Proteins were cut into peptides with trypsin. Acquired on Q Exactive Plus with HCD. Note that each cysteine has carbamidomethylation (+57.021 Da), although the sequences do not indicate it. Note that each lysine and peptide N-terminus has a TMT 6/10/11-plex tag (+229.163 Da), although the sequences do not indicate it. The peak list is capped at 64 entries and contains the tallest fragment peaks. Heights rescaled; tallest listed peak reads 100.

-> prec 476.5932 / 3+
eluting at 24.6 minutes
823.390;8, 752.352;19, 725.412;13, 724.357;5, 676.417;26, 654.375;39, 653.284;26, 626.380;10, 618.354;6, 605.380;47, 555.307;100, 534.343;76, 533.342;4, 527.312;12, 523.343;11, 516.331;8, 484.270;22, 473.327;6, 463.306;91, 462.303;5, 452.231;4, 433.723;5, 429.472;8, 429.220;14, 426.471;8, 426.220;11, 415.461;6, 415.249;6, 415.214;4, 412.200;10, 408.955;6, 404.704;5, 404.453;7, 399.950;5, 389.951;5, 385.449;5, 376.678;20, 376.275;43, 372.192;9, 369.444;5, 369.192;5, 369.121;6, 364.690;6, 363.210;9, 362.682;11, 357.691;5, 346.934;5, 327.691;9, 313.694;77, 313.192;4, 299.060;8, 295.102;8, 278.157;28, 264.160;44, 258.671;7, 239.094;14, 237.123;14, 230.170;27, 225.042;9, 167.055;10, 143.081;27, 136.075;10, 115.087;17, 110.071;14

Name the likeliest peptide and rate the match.
#1 GGAS[Phospho]AVAAASK, probability 99%

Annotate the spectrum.
115.087: internal-AA-CO
143.081: internal-AA
230.170: tag ion
258.671: y3-H2O++
376.275: y1+
415.249: b3+
463.306: y2+
484.270: b4-H3PO4+
516.331: y3-H2O+
534.343: y3+
555.307: b5-H3PO4+
605.380: y4+
653.284: b5+
654.375: b6-H3PO4+
676.417: y5+
724.357: a6+
725.412: b7-H3PO4+
752.352: b6+
823.390: b7+

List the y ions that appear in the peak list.
y1, y2, y3, y4 and y5.

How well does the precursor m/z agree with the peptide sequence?
The theoretical value, m/z 476.5935, yields a relative error of -0.6 ppm.